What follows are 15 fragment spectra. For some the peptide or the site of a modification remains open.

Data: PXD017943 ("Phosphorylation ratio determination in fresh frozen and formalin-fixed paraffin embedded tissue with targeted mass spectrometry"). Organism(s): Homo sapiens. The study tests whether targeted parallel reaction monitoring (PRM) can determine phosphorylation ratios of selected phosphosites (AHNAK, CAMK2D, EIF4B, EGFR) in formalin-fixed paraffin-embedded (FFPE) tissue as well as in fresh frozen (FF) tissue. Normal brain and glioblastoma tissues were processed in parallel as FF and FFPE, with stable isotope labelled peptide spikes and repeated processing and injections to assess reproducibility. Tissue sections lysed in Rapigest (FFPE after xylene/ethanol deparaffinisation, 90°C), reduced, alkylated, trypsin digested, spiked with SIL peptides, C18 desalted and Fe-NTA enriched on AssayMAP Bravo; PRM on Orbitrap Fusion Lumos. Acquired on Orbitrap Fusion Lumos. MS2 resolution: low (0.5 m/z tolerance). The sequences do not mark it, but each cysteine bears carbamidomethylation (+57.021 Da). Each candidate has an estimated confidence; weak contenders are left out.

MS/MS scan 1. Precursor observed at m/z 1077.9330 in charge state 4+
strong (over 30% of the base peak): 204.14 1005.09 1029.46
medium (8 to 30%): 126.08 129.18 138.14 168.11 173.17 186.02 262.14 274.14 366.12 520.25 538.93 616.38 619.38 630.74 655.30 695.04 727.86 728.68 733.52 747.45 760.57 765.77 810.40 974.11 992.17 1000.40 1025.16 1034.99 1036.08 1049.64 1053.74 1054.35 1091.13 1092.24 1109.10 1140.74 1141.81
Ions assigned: none made
Top hit: unknown

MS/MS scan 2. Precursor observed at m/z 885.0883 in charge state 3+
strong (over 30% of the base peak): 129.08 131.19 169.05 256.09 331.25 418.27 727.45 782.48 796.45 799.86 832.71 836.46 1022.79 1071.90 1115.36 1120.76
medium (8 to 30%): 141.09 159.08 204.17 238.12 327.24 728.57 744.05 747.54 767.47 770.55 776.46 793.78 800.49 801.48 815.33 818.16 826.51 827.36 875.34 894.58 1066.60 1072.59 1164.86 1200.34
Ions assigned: none made
Top hit: unknown

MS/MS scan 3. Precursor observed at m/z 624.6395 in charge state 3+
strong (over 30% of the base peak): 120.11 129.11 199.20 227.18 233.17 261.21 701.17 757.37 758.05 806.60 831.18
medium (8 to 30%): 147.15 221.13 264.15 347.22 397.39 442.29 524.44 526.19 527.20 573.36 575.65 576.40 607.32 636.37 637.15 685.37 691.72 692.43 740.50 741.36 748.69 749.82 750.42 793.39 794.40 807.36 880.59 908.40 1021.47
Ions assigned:
y1 +K	147.15
y3 +SL	347.22
y5 +PE	573.36
y6 +S(ph)	740.50
y12++	685.37
y13++ +E	749.82
y14++ +L	806.60
b2 +LF	261.21
y1-H2O	129.11
y12-H3PO4++	636.37
y13-H3PO4++	701.17
y15-H3PO4++	831.18
b14-H3PO4++	758.05
a2	233.17
F immonium	120.11
Top hit: LFLEGEKESVS(ph)PESLK
Estimated probability: 95%
Modifications: phosphorylation on S11
Elemental formula: C80H131N18O31P
Precursor mass error: +0.1 ppm
Explained intensity: 50%
Bond coverage: 7 of 15

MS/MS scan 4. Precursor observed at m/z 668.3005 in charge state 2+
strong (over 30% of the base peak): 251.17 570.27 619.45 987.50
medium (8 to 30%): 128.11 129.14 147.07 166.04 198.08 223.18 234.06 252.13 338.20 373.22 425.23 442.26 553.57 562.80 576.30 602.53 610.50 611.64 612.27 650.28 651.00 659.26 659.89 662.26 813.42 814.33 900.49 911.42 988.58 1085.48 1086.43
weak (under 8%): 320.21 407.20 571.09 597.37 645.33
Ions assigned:
y1 +K	147.07
y2 +S	234.06
y6	576.30
y8 +AS(ph)	814.33
y9 +P	911.42
y11 +SS	1085.48
b2 +LH	251.17
b3 +S	338.20
b4 +S	425.23
y1-H2O	129.14
y7-H3PO4	645.33
y9-H3PO4	813.42
y10-H3PO4	900.49
y11-H3PO4	987.50
y12-H3PO4++	562.80
b3-H2O	320.21
b4-H2O	407.20
b7-H3PO4	662.26
a2	223.18
precursor-H3PO4++	619.45
precursor-H2O++	659.26
y11-H3PO4 M+1	988.58
y11 M+1	1086.43
Top hit: LHSSPAS(ph)PSSASK
Estimated probability: 85%
Other possibilities: LHSSPASPSSAS(ph)K 5%
The site of the modification is ambiguous.
Modifications: phosphorylation on S7
Elemental formula: C52H87N16O23P
Precursor mass error: -0.2 ppm
Explained intensity: 60%
Bond coverage: 7 of 12

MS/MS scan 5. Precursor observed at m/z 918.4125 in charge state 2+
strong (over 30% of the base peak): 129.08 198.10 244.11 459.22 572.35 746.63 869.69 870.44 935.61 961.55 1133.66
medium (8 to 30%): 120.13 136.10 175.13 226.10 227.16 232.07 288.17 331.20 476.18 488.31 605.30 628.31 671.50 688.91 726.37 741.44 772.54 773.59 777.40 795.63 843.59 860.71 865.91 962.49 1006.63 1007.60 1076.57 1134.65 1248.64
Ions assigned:
y3 +VGR	331.20
y4 +Q	459.22
y5 +I	572.35
y6 +V	671.50
y7 +T	772.54
y8 +Y	935.61
y9 +A	1006.63
y11++ +SD	605.30
b7	628.31
y17-H2O++	865.91
y1 or b2	175.13
b3 or y2	232.07
precursor-H3PO4++	869.69
Y immonium	136.10
y7 M+1	773.59
Top hit: SSGAGS(ph)TSDAYTVIQVGR
Estimated probability: 25%
Other possibilities: S(ph)SGAGSTSDAYTVIQVGR 20%; SSGAGSTS(ph)DAYTVIQVGR 20%; SSGAGST(ph)SDAYTVIQVGR 20%
The site of the modification is ambiguous.

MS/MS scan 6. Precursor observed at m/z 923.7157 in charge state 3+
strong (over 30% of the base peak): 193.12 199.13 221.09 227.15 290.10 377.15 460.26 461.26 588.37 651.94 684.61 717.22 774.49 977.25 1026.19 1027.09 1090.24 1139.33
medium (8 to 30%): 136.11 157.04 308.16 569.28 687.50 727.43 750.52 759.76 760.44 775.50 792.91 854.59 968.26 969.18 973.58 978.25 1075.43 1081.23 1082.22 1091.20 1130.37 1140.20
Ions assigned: none made
Top hit: no confident match

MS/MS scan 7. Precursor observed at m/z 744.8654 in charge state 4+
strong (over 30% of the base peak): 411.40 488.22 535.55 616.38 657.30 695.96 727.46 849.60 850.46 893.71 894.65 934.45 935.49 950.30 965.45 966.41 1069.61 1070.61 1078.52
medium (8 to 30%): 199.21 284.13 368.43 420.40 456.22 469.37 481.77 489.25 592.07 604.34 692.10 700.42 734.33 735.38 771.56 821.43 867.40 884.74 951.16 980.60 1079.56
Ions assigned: none made
Top hit: no reliable match

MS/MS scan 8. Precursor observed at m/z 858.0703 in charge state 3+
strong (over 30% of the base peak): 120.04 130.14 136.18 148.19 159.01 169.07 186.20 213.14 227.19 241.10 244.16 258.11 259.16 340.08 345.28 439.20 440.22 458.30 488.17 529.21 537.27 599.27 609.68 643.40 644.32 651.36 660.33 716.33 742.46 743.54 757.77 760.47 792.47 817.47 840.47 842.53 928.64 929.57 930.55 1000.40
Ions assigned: none made
Top hit: unknown

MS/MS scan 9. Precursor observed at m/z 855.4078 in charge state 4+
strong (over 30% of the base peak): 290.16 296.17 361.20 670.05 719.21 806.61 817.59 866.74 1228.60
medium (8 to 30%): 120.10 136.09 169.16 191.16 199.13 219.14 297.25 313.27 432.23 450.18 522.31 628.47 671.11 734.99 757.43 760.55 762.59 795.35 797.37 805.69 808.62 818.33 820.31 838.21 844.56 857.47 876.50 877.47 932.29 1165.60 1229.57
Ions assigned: none made
Top hit: no reliable match

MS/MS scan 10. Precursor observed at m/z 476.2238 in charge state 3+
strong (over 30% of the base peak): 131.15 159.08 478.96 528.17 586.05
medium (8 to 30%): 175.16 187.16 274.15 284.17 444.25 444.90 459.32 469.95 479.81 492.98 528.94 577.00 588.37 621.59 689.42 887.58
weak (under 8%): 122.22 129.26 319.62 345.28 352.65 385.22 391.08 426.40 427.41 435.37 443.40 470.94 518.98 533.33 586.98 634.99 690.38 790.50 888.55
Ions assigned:
y1 +R	175.16
y4 +GVK	459.32
y5 +E	588.37
y6 +T	689.42
y7 +T	790.50
y8 +P	887.58
y8++	444.25
y9++ +S(ph)	528.17
y11++ +DV	634.99
b2 +SA	159.08
b3 +D	274.15
b4++ +V	187.16
y8-H2O++	435.37
y9-H3PO4++	478.96
y11-H3PO4++	586.05
y12-H3PO4++	621.59
a2	131.15
y6 M+1	690.38
y8 M+1	888.55
Top hit: SADVS(ph)PTTEGVKR
Estimated probability: 99%
Modifications: phosphorylation on S5
Elemental formula: C55H96N17O25P
Precursor mass error: -0.4 ppm
Explained intensity: 70%
Bond coverage: 9 of 12

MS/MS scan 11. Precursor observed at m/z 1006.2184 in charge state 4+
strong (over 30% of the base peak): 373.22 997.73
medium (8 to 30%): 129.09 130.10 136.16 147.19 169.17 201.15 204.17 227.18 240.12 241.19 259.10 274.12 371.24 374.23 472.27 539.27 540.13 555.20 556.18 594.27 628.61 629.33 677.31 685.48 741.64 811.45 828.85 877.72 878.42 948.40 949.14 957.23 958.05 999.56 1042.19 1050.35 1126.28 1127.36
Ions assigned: none made
Top hit: not identified

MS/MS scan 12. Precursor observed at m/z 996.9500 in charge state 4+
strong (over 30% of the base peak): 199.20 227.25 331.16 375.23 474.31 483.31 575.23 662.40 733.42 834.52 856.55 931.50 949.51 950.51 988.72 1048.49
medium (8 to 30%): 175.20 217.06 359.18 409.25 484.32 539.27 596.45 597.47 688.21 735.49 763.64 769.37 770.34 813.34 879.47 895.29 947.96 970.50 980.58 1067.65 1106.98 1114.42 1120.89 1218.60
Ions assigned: none made
Top hit: no confident match

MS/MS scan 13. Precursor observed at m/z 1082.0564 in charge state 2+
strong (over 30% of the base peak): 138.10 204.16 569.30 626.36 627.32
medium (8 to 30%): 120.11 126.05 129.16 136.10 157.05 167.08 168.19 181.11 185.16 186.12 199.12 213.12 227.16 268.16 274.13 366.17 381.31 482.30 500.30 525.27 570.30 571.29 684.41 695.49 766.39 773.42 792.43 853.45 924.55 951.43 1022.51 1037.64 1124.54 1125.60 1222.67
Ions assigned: none made
Top hit: no peptide assigned

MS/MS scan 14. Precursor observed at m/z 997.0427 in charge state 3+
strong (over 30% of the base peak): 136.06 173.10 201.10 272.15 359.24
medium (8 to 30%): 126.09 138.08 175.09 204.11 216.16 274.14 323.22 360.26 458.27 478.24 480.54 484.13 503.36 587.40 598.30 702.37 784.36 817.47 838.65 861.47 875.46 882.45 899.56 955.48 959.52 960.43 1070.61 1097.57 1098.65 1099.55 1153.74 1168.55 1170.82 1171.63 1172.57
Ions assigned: none made
Top hit: unidentified

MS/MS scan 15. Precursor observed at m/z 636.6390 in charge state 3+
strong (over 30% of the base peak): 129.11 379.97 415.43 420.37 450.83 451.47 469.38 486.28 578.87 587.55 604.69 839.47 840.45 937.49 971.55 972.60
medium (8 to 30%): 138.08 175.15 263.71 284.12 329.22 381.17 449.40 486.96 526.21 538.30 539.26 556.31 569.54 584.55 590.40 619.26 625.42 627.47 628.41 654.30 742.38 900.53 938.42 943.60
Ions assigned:
y1 +R	175.15
y3 +PG	329.22
y5++ +AS(ph)	284.12
y6 +S	654.30
y8 +PW	937.49
b5	590.40
b7++ +PA	379.97
b8++ +A	415.43
b9 +A	900.53
b9++	450.83
b10 +A	971.55
b10++	486.28
b17+++	578.87
y6-H3PO4	556.31
y7-H3PO4	742.38
y8-H3PO4++	420.37
y8++ or y5-H3PO4	469.38
y8 M+1	938.42
b10 M+1	972.60
Top hit: HRPQAPAAAAPWSAS(ph)PGR
Estimated probability: 80%
Other possibilities: HRPQAPAAAAPWS(ph)ASPGR 15%
The site of the modification is ambiguous.